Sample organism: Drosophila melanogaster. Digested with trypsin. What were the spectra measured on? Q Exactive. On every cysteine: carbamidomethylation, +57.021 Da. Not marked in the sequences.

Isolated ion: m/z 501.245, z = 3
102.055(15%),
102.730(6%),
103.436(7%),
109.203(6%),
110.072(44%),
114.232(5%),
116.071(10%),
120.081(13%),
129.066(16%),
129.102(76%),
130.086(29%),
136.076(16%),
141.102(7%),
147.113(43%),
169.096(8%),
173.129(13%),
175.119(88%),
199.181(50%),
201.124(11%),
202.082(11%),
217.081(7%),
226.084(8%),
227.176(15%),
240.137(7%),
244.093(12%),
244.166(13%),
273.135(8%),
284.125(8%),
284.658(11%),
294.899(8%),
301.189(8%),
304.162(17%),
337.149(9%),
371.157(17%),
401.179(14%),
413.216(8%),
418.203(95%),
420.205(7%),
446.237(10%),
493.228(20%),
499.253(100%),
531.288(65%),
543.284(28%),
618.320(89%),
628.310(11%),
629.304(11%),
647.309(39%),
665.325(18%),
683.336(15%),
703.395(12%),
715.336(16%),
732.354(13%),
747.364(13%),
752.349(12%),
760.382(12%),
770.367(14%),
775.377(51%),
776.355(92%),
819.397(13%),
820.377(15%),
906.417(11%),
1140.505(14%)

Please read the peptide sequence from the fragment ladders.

Charge 3+ and m/z 501.245 put the neutral mass of the precursor at 1500.713 Da.

y series | from C-terminus | start H2O + H+ (19.018):
y1 175.119: +156.101 = R
y2 304.162: +129.043 = E
y3 418.203: +114.041 = N
y4 531.288: +113.085 = L/I
y5 618.320: +87.032 = S
y6 732.354: +114.034 = N
y7 819.397: +87.043 = S
y8 906.417: +87.020 = S
From the last y ion up to MH+: 595.30 = a gap, left open

For the b series, read from the N-terminus and start from a proton (1.007):
b(n) 499.253: +498.246 = a gap, left open
b(n) 683.336: +184.083 = a gap, perhaps P + S
b(n) 770.367: +87.031 = S

b 499.253 plus y 906.417 differs from the neutral mass plus two protons by 97.06 = P

The steps fix [gap 498.246]PSSNSLNER, where a mass stands for residues that they leave open. Any L could be I.

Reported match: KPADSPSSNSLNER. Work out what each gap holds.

- KPADS: calculated 498.244, observed 498.246
Its calculated mass is 1500.717 Da, and the precursor gives 1500.713.

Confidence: almost certain, 99%
Ions assigned: b(5) 499.253; y(3) 418.203; y(5) 618.320; y(1) 175.119; y(4) 531.288; b(7)-H2O 665.325; PADS internal 371.157; y(2) 304.162; y(6)-NH3 715.336; E immonium 102.055; b(7) 683.336; b(8) 770.367; y(3)-NH3 401.179; y(7) 819.397; y(6) 732.354; SL-CO internal 173.129; b(8)-H2O 752.349; NE internal 244.093; y(8) 906.417; SL internal 201.124; SN internal 202.082; PAD internal 284.125; NE-H2O internal 226.084; PA internal 169.096; PA-CO internal 141.102